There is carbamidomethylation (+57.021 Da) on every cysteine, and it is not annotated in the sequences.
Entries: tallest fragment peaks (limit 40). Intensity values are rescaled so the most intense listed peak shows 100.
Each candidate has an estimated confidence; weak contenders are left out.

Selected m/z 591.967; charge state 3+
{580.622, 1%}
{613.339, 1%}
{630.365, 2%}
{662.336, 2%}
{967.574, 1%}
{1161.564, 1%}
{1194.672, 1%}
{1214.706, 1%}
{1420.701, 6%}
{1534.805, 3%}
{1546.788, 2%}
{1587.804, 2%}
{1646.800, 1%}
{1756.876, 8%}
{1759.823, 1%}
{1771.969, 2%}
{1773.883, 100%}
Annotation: 630.37 [y_5] | 1214.71 [y_10] | 1587.80 [y_13 +EED] | 613.34 [y_5-NH3] | 1773.88 [p]
Plausible peptides:
#1 WEEDRDTVIEGLRR | low, 60%
Observed mass: 1772.879 Da

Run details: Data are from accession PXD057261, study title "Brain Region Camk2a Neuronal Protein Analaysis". Species of origin: Mus musculus. Sample conditions: extract: BONCAT-labelled protein enrichment (DBCO beads). For digestion, trypsin was used. Acquisition instrument: timsTOF Pro.